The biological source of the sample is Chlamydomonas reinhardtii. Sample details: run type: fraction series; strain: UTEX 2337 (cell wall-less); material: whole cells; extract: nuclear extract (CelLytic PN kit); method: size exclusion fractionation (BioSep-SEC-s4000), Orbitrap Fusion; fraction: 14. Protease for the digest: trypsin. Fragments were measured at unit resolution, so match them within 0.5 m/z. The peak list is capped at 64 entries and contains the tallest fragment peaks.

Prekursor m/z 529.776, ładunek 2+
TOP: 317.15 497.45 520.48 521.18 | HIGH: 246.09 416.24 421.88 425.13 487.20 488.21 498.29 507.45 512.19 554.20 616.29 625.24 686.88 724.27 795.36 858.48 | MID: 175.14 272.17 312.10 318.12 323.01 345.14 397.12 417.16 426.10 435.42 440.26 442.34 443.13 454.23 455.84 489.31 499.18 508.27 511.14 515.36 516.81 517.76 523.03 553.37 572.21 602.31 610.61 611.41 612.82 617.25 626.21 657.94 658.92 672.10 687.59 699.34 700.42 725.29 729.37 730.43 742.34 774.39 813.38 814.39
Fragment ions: 175.14 y_1, 246.09 y_2, 312.10 b_3-H2O, 317.15 y_3, 416.24 y_4, 417.16 y_4 isotope, 425.13 b_4-H2O, 443.13 b_4, 487.20 y_5, 521.18 precursor-H2O++, 554.20 b_5-H2O, 572.21 b_5, 616.29 y_6, 617.25 y_6 isotope, 625.24 b_6-H2O, 626.21 b_6-H2O isotope, 724.27 b_7-H2O, 725.29 b_7-H2O isotope, 729.37 y_7, 730.43 y_7 isotope, 742.34 b_7, 795.36 b_8-H2O, 813.38 b_8, 814.39 b_8 isotope, 858.48 y_8
Peptide call: EAELEAVAAR
How sure: 99%
Modifications: none
Bonds covered: 8 of 9
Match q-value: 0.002
Protein: Uncharacterized protein (CHLRE_17g720450v5, A0A2K3CQA7)
Observed mass: 1057.537 Da
Stretches of unproven order: E1-A2